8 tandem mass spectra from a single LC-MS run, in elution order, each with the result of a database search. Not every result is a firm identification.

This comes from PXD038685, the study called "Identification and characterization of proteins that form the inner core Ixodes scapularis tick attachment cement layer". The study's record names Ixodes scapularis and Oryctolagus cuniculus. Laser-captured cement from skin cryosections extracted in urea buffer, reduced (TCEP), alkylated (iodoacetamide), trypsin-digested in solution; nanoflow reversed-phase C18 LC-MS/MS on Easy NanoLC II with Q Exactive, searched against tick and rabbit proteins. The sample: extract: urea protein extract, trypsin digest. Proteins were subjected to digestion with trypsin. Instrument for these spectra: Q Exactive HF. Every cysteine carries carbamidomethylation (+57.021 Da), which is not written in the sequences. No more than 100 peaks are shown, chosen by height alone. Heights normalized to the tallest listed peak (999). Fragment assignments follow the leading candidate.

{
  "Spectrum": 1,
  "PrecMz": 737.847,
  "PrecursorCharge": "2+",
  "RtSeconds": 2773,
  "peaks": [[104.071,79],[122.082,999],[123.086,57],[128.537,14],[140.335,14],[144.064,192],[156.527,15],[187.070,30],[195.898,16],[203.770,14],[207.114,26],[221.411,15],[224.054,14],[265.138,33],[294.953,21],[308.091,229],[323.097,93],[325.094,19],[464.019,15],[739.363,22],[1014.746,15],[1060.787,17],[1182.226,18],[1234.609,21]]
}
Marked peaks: none made
Putative peptide: not identified
Observed mass: 1473.679 Da

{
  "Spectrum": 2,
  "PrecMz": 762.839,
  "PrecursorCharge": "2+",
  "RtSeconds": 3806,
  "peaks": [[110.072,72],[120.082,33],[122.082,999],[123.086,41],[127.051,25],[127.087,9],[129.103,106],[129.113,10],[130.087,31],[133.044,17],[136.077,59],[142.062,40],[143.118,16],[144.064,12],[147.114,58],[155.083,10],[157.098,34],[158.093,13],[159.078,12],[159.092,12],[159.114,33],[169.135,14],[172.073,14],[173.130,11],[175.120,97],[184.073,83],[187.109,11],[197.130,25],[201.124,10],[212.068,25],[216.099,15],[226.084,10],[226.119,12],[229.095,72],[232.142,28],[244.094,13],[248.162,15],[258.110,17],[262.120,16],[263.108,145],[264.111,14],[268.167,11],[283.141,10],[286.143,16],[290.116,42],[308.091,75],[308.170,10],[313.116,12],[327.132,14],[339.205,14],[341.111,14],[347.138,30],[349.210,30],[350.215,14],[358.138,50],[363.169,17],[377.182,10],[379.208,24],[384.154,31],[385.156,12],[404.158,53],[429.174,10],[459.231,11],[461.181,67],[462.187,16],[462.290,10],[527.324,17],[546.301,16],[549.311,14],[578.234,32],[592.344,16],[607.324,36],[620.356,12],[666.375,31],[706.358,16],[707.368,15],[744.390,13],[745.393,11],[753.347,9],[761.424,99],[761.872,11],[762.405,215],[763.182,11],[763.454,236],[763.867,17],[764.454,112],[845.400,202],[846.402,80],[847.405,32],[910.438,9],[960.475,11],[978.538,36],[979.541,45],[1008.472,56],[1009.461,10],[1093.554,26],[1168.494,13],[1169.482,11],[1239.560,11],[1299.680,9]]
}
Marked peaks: none made
Putative peptide: no peptide assigned
Observed mass: 1523.663 Da

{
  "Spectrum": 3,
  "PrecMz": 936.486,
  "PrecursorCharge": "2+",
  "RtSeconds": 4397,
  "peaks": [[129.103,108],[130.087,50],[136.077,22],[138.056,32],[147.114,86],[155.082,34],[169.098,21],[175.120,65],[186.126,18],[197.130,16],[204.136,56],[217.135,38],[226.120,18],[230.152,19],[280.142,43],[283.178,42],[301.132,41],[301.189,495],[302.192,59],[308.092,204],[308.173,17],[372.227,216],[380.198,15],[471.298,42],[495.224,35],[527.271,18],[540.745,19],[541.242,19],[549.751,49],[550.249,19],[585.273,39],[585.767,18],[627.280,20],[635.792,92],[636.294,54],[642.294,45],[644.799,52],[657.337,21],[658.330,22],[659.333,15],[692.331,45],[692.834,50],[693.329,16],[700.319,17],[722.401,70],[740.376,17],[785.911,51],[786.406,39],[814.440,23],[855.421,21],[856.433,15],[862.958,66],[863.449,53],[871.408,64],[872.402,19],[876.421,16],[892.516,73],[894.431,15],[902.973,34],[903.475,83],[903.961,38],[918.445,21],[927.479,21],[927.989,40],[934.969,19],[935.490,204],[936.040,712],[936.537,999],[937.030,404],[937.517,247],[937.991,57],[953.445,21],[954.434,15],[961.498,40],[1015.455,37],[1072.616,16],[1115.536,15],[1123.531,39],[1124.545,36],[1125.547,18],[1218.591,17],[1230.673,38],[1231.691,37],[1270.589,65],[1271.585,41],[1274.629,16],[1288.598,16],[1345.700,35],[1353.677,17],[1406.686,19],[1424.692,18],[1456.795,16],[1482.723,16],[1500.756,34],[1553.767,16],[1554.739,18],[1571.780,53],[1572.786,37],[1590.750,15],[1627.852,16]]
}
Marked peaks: none made
Putative peptide: no confident match
Observed mass: 1870.957 Da

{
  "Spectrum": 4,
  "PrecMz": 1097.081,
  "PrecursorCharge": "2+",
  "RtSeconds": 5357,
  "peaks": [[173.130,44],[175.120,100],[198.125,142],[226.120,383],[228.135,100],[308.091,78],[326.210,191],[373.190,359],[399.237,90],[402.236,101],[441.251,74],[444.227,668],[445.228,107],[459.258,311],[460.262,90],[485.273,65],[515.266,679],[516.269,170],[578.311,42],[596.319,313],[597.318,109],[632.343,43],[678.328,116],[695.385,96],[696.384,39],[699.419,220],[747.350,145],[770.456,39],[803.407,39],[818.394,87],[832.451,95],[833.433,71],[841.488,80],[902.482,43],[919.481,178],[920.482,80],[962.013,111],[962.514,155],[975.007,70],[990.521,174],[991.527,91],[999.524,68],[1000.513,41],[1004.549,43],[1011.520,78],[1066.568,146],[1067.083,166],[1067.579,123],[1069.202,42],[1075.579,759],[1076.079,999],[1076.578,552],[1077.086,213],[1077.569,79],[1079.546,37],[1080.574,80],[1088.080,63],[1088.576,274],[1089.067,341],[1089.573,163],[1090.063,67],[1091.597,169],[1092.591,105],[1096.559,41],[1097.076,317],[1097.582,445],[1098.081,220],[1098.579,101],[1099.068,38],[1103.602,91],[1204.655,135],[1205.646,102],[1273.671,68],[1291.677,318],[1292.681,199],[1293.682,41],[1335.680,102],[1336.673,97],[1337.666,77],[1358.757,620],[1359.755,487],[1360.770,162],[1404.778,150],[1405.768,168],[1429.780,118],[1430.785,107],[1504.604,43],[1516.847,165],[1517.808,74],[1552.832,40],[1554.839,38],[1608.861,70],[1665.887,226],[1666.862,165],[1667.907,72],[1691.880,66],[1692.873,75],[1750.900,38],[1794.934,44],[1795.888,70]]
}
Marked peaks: none made
Putative peptide: no peptide assigned
Observed mass: 2192.147 Da

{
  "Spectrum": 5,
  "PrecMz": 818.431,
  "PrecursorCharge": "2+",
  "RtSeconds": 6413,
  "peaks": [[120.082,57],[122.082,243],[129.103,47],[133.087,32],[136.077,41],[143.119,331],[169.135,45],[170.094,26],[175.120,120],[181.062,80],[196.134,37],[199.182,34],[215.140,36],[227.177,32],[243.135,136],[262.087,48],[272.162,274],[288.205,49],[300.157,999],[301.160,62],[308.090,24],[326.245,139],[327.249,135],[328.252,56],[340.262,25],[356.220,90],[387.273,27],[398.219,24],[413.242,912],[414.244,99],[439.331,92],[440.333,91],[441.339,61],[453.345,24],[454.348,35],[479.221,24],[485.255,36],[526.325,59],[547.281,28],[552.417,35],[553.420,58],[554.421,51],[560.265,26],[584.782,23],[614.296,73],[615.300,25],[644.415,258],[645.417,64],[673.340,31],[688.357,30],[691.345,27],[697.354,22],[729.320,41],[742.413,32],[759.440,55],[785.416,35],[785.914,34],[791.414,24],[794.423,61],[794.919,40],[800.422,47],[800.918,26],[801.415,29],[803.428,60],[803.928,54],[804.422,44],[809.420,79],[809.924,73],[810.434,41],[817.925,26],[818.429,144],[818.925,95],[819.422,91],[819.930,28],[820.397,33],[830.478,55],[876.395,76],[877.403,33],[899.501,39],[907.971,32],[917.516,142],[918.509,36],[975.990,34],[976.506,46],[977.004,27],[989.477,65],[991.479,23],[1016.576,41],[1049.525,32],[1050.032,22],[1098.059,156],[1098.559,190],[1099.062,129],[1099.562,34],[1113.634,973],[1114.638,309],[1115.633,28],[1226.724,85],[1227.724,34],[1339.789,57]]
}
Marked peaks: none made
Putative peptide: unidentified
Observed mass: 1634.847 Da

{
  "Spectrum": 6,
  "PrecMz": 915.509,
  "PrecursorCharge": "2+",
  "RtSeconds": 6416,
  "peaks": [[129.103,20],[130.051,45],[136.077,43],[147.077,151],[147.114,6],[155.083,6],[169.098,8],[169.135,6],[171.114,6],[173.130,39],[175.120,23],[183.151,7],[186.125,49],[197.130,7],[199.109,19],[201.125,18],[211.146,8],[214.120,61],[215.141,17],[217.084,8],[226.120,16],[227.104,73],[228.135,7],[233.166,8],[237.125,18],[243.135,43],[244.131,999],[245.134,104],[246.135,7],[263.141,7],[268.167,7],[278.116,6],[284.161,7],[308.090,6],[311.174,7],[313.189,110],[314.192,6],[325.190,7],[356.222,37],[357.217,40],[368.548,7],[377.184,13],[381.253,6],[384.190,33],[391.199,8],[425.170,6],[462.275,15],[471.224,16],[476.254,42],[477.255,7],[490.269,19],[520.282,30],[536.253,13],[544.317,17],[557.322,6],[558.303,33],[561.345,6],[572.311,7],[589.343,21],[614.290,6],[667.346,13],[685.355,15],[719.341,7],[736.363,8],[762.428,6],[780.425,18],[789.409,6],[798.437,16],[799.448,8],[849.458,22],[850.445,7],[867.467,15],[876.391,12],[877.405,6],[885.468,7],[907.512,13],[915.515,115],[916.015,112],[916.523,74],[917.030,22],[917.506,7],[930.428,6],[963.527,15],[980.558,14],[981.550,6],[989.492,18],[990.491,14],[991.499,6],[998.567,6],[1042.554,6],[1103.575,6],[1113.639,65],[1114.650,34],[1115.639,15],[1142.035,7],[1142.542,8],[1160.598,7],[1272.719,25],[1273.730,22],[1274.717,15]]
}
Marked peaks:
244.131,y2
147.077,y1
915.515,prec^2
916.015,prec^2 13C
313.189,b3
245.134,y2 13C
916.523,prec^2 13C2
227.104,y2-NH3
214.120,b2
186.125,a2
130.051,y1-NH3
136.077,immonium Y
476.254,b4
357.217,y3
173.130,int(LS-CO)
384.190,int(PTGQ)
917.030,prec^2 13C3
589.343,b5
199.109,int(PT)
201.125,int(LS)
215.141,int(TL)
226.120,y2-H2O
471.224,int(PTGQS)
211.146,int(LP)
263.141,int(VY)
572.311,b5-NH3
197.130,int(TL-H2O)
183.151,int(LP-CO)
1160.598,b11
477.255,b4 13C
246.135,y2 13C2
561.345,a5
314.192,b3 13C
171.114,int(PT-CO)
Putative peptide: NVVYLPTGQSTLLSLPQ
Confidence in the match: very likely, 85%
Not ruled out: none found
Mods: none; Share of listed intensity explained: 72%; Bond coverage: 8 of 16; Observed mass: 1829.003 Da; Order not shown by the fragments: N1-V2, P6-T11, L12-S14

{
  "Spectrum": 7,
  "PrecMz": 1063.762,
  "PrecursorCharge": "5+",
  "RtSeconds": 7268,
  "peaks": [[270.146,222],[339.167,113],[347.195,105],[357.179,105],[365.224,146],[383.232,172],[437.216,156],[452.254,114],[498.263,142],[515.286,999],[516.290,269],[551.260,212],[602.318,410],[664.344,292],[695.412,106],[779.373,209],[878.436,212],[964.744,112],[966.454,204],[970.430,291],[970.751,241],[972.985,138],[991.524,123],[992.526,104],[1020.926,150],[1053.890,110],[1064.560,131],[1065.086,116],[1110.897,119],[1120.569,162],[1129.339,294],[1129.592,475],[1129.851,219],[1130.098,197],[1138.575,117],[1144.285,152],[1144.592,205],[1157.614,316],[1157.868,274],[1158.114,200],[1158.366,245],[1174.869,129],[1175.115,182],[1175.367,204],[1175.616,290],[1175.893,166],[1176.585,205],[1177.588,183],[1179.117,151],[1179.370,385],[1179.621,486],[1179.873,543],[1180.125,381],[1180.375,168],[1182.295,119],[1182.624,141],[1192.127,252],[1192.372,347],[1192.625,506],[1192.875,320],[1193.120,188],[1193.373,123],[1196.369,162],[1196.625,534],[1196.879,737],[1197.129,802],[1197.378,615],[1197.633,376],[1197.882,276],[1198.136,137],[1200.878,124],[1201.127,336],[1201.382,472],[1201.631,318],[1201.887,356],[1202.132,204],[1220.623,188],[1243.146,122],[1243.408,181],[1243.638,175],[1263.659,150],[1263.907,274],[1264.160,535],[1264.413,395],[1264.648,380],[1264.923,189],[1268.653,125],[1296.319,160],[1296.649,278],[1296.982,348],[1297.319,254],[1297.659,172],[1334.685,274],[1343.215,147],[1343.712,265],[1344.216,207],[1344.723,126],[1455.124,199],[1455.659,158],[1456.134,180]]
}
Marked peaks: none made
Putative peptide: no reliable match
Observed mass: 5313.774 Da

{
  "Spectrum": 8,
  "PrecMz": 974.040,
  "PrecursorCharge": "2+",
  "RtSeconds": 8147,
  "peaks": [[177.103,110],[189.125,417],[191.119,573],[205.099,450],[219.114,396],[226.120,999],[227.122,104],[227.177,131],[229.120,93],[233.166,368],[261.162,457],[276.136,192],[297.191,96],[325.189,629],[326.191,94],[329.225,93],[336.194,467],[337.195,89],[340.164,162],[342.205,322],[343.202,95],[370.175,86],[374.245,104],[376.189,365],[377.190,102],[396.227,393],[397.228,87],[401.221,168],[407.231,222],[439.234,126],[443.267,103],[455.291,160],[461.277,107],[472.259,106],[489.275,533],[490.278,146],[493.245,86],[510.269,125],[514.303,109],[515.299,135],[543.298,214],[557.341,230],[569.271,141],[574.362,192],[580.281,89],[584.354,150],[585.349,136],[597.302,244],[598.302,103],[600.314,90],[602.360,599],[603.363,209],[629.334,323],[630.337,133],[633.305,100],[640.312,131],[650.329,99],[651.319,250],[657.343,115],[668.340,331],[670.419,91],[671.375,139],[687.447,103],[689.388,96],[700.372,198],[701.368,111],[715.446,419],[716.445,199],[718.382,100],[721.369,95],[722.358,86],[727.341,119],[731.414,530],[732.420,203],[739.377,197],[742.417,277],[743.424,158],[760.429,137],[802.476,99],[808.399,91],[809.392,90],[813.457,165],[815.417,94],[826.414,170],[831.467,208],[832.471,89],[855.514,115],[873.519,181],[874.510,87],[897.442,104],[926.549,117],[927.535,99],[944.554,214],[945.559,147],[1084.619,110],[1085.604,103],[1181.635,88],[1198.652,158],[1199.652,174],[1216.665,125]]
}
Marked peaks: none made
Putative peptide: none found
Observed mass: 1946.065 Da